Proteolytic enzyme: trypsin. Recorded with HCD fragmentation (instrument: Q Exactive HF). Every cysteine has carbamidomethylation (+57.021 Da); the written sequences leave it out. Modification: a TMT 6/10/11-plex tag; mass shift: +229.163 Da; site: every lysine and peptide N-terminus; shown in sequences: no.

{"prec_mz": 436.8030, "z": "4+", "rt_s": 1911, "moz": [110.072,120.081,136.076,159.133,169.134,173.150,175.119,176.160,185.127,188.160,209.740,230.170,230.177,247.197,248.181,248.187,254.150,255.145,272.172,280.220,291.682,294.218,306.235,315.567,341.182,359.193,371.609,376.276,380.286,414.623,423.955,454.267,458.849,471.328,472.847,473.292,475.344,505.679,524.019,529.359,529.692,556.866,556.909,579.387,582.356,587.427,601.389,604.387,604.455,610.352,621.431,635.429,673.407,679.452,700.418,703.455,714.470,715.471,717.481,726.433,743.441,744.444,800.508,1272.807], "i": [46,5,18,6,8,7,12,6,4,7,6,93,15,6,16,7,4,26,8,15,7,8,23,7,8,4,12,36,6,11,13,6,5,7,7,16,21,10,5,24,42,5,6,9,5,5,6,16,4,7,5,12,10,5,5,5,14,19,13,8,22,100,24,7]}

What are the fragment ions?
376.276,y1 +K
475.344,y2 +V
604.387,y3 +E
703.455,y4 +V
800.508,y5 +P
579.387,y6 2+ +K
587.427,b1 +K
294.218,b1 2+
472.847,b2 2+ +K
315.567,b2 3+
635.429,b5 2+ +PVE
423.955,b5 3+
230.170,tag ion

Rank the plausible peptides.
KKPVEVK
Match confidence: 0.99

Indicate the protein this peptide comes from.
FACT complex subunit SSRP1 (SSRP1, Q08945), residues 533 to 539.

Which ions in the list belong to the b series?
b1, b2 and b5.